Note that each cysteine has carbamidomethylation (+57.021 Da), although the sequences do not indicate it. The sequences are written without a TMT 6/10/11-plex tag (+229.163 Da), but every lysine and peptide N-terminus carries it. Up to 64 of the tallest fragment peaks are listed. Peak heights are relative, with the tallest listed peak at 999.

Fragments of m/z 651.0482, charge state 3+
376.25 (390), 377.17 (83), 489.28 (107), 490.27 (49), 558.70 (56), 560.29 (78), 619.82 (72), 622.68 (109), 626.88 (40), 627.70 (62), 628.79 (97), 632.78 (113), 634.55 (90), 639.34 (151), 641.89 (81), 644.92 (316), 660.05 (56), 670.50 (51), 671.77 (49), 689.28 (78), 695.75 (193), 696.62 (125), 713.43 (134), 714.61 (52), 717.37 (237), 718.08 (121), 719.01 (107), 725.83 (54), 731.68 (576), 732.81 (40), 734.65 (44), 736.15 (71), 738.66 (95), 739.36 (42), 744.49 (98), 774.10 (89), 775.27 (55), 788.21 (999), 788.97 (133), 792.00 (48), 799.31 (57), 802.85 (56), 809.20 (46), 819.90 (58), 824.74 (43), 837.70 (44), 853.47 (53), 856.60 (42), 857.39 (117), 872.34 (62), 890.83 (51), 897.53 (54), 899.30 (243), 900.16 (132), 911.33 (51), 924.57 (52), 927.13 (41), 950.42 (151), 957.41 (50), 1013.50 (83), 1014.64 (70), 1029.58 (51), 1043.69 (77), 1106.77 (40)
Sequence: QTNDVLLTFEALK selected as M+1
Posterior probability: 0.90
Matched intensity: 39% | Protein's organism: Homo sapiens | Order not shown by the fragments: Q1-L7, T8-E10
Matched peaks: y1 (376.25), y1 isotope (377.17), y2 (489.28), y3 (560.29), p-H2O 3+ (644.92), b10 2+ (695.75), b11 2+ (731.68), b12 2+ (788.21), b7 (1013.50)

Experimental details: Source organism: Homo sapiens. The digest was prepared with trypsin. Acquisition details: instrument Orbitrap Fusion, fragmentation CID. Low-resolution MS/MS; allow 0.5 m/z on fragment masses.